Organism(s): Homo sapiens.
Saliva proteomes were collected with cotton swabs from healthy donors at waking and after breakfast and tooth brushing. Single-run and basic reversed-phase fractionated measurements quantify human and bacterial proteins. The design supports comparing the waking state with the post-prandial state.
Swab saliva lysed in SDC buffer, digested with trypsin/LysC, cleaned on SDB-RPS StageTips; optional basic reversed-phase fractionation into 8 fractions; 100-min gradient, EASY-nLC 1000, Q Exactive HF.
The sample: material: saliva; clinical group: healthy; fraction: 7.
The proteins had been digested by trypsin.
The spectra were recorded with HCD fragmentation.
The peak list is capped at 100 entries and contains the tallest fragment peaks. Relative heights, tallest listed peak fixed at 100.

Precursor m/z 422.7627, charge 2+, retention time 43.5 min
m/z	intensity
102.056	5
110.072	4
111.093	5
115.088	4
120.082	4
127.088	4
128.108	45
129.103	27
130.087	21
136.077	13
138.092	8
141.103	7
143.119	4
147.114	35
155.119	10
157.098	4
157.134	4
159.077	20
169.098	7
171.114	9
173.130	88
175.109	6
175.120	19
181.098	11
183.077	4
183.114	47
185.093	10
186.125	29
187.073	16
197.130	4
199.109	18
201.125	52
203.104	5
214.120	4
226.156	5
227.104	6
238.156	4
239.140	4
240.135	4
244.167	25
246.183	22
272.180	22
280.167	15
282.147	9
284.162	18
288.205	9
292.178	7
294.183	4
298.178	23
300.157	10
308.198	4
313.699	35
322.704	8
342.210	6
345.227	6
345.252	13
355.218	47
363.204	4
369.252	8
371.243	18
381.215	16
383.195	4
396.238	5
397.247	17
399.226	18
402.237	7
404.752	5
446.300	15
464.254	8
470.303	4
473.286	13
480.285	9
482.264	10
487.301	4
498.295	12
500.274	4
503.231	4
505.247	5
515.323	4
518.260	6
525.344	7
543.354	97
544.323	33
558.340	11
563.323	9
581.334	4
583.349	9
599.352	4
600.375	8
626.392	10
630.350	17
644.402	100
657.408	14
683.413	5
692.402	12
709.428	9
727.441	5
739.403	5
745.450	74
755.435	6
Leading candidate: VTTPTVVK
Confidence: very high
PTMs: none | Formula: C38H69N9O12 | Monoisotopic mass: 843.5066 Da | Explained intensity: 59% | Cleavages seen: 7 of 7 | Taxon: Homo sapiens | Precursor neutral mass: 843.511 Da | Order taken from the database: none
Fragment ions: y1-18 129.10 | y1-17 130.09 | y1 147.11 | int TP-28 171.11 | a2 173.13 | int TT-28 175.11 | int TP-18 181.10 | b2-18 183.11 | int TT-18 185.09 | int TP 199.11 | b2 201.13 | int TT 203.10 | y2 246.18 | y5^2+ 272.18 | int PTV-18 280.17 | int TTP-18 282.15 | b3-18 284.16 | int PTV 298.18 | int TTP 300.16 | y6-18^2+ 313.70 | y6^2+ 322.70 | y3 345.25 | b4-18 381.22 | int PTVV 397.25 | b4 399.23 | y4 446.30 | b5-18 482.26 | b5 500.27 | y5-18 525.34 | y5 543.35 | b6-18 581.33 | y6-18 626.39 | y6 644.40 | y7-18 727.44 | y7 745.45